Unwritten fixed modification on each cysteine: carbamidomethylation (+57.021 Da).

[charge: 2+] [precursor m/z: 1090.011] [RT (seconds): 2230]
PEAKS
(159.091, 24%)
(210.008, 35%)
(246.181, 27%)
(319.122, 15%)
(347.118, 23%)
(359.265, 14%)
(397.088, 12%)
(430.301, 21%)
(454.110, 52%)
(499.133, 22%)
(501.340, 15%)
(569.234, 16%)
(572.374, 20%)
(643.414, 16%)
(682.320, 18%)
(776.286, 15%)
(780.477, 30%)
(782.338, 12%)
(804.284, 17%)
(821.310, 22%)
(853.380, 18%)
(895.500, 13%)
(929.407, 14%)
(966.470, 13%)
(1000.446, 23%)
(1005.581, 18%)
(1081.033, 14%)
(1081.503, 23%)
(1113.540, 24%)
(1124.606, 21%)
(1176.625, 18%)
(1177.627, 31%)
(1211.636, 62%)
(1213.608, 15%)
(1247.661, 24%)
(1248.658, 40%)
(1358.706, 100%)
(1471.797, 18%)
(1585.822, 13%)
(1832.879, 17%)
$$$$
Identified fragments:
mz,ion
246.181,y2
359.265,y3
430.301,y4
501.340,y5
572.374,y6
643.414,y7
780.477,y8
895.500,y9
1124.606,y11
1211.636,y12
1358.706,y13
1471.797,y14
1585.822,y15
1832.879,y17
347.118,b2
821.310,b6
804.284,b6-NH3
319.122,a2
1081.503,precursor-NH3++
159.091,imm(W)
Top hit: WCSCNIFSTQDHAAAAIVK, probability 99%
Elemental formula: C94H143N27O29S2; Theoretical neutral mass: 2177.9986 Da; Source protein: Adenosylhomocysteinase (TGGT1_225050, S7UW44); Precursor neutral mass: 2178.007 Da; Order not fixed by the main ion series: W1-C2, S3-C4, T9-Q10, V18-K19

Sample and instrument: Sample origin: Toxoplasma gondii GT1. Conditions of this sample: material: tachyzoites. Digestion: trypsin. Spectrometer: Q Exactive.